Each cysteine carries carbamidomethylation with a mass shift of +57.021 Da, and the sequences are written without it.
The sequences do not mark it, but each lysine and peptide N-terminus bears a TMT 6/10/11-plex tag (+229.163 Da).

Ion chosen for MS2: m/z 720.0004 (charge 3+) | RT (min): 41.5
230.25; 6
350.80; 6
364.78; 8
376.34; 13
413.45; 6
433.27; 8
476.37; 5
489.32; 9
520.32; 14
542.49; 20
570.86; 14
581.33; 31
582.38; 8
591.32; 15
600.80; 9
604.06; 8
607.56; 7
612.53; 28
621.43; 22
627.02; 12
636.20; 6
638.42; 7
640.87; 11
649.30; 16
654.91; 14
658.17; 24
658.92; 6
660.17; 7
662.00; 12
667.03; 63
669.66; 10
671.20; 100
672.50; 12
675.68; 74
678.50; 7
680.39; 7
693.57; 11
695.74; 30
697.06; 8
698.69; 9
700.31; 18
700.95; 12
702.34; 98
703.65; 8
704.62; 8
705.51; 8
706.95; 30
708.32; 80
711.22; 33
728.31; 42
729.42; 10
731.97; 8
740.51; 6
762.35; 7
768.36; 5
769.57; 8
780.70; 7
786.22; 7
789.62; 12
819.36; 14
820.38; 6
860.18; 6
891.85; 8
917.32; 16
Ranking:
1) VHDFPSGNGTGGS[Phospho]FSLNR: 0.65
2) VHDFPSGNGTGGSFS[Phospho]LNR: 0.25
Protein match: E3 ubiquitin-protein ligase TRIP12 (TRIP12, Q14669)
Protein's organism: Homo sapiens
Fragment ions, assuming the first: y5 = 636.20, y7 = 860.18, y8 = 917.32, y15^2+ = 789.62, b3 = 581.33, b4 = 728.31, b4^2+ = 364.78, b8^2+ = 542.49, b9^2+ = 570.86, b10^2+ = 621.43, b12^2+ = 678.50, y7-H3PO4 = 762.35, y8-H3PO4 = 819.36, y15-H3PO4^2+ = 740.51, b11-H2O^2+ = 640.87, a4 = 700.31, y4 or y10-H3PO4^2+ = 489.32, y13^2+ or y14-H3PO4^2+ = 667.03, b3 isotope = 582.38, b4 isotope = 729.42, y8-H3PO4 isotope = 820.38

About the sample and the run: Material from Homo sapiens was analysed. The peptides come from proteins digested with trypsin. Fragmentation was carried out by CID, with Orbitrap Fusion Lumos as the instrument. Fragment m/z values are accurate only to about 0.5.